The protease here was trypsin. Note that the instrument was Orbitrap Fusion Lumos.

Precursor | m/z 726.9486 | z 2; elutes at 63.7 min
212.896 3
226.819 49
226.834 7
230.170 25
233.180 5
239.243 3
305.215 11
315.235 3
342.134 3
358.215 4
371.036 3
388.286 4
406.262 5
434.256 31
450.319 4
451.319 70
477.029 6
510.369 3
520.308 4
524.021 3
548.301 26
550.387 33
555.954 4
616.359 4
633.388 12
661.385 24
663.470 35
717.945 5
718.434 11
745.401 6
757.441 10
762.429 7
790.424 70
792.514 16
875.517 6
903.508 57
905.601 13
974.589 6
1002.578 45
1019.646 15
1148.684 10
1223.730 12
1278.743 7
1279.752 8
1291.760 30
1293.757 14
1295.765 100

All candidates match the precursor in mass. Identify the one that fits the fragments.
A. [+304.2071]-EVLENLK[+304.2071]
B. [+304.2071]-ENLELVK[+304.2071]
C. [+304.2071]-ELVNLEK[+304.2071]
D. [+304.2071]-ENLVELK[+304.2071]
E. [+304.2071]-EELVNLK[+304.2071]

B - [+304.2071]-ENLELVK[+304.2071]. Matched b and y ions per candidate: 4 for A, 12 for B, 4 for C, 8 for D and 4 for E.

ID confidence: 0.99
Assigned peaks: tag ion (305.215), a1 (406.262), b1 (434.256), y1 (451.319), a2 (520.308), b2 (548.301), y2 (550.387), a3 (633.388), b3 (661.385), y3 (663.470), p-H2O 2+ (717.945), p-NH3 2+ (718.434), a4 (762.429), b4 (790.424), y4 (792.514), a5 (875.517), b5 (903.508), y5 (905.601), a6 (974.589), b6 (1002.578), y6 (1019.646)